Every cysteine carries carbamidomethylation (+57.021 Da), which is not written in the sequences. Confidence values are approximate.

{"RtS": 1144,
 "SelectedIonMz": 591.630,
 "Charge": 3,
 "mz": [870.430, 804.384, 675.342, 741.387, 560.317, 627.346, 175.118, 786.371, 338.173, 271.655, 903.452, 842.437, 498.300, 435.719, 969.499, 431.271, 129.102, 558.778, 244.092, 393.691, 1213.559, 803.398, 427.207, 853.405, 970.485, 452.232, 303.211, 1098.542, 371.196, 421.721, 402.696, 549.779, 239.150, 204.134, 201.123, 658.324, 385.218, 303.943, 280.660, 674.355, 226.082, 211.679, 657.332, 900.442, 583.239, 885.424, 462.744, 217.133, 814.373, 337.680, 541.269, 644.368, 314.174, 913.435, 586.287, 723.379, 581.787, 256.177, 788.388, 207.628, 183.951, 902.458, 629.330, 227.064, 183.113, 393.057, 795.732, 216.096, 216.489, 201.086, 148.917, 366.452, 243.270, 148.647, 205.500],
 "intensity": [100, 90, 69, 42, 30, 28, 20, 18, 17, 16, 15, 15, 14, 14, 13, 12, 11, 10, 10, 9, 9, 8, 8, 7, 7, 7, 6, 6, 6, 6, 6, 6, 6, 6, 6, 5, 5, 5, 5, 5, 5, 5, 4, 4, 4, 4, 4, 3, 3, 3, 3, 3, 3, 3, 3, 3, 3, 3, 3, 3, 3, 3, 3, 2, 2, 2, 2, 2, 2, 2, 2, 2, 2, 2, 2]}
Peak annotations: y1 (175.118); y5 (675.342); y5++ (338.173); y7 (903.452); y7++ (452.232); b2 (244.092); b7 (870.430); b7++ (435.719); b9 (1098.542); b9++ (549.779); y5-H2O (657.332); y7-H2O (885.424); b2-H2O (226.082); b2-NH3 (227.064); b7-NH3 (853.405); b7-NH3++ (427.207); b9-NH3++ (541.269); a2 (216.096)
Best hit: NEKLQWAIDEEELR, probability 45%
Neutral mass: 1771.868 Da

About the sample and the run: This one is from Mus musculus. The protease here was trypsin. Fragmentation: HCD; instrument: Q Exactive HF.